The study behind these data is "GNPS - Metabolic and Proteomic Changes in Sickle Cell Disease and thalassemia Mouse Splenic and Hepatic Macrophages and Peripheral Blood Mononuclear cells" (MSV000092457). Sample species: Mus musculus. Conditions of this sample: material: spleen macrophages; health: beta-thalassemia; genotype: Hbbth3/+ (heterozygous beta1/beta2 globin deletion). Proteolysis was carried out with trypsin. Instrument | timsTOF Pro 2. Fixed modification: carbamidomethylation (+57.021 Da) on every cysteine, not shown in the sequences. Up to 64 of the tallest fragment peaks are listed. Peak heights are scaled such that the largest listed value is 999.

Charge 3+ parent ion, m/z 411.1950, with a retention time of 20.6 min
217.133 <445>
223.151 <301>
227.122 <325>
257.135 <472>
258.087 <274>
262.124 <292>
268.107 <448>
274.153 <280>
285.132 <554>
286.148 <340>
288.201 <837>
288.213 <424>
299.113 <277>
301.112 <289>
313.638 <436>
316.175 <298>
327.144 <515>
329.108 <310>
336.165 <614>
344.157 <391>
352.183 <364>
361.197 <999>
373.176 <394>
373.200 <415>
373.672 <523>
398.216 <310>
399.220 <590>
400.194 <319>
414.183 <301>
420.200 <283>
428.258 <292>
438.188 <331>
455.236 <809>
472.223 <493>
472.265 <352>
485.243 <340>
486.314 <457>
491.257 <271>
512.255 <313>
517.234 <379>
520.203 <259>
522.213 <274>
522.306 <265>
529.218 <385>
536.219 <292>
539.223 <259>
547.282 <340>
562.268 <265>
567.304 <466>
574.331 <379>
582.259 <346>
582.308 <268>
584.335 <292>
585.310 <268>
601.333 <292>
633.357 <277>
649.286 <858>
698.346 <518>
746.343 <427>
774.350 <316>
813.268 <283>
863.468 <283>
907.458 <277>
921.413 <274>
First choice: FHLGQCQWR
Reliability: firm
Other possibilities: -
Molecular formula: C55H78N18O13S; Precursor mass error: -6.9 ppm; Bond coverage: 5 of 8; From protein: Histone acetyltransferase KAT8 (Kat8, Q9D1P2); Protein's organism: Mus musculus; Precursor neutral mass: 1230.563 Da; Residues whose order the peaks leave open: F1-H2, C6-Q7, W8-R9
Peaks accounted for:
361.197 → y2+ +WR
649.286 → y4+ +CQ
285.132 → b2+ +FH
398.216 → b3+ +L
455.236 → b4+ +G
472.223 → y3-NH3+
257.135 → a2+